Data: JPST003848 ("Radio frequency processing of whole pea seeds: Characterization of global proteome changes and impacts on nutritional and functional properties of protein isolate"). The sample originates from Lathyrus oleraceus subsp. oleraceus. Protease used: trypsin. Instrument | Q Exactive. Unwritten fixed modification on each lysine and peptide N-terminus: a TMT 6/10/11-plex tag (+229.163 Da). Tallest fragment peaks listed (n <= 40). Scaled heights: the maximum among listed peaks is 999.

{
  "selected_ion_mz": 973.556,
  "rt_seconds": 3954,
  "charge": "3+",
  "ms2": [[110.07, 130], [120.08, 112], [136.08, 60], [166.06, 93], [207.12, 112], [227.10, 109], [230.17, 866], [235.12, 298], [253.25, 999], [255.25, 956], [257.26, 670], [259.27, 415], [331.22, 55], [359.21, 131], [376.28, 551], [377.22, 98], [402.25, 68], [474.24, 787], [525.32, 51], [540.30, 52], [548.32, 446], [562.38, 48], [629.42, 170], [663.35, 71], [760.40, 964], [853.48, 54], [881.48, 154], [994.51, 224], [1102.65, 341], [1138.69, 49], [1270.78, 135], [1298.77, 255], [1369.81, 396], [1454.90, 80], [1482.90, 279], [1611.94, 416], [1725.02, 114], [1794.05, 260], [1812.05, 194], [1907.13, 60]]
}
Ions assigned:
  376.28 y1
  548.32 y3
  663.35 y4
  760.40 y5
  994.51 y7
  359.21 b1
  474.24 b2
  1102.65 b6
  1298.77 b8
  1369.81 b9
  1482.90 b10
  1611.94 b11
  1725.02 b12
  1812.05 b13
  1794.05 b13-18
  1907.13 b14-18
  331.22 a1
  1270.78 a8
  1454.90 a10
  207.12 internal-PH-28
  235.12 internal-PH
  629.42 internal-GTLK
  110.07 immonium H
  230.17 whole tag
Leading candidate: EN(+0.98)GTLKPVAIELSLPHPDGDK
Match confidence: very strong
Mods: deamidation on N2 | Formula: C122[13C]12H219N28[15N]3O40 | Intensity explained: 65% | Cleavages seen: 14 of 20 | Measured neutral mass: 2917.646 Da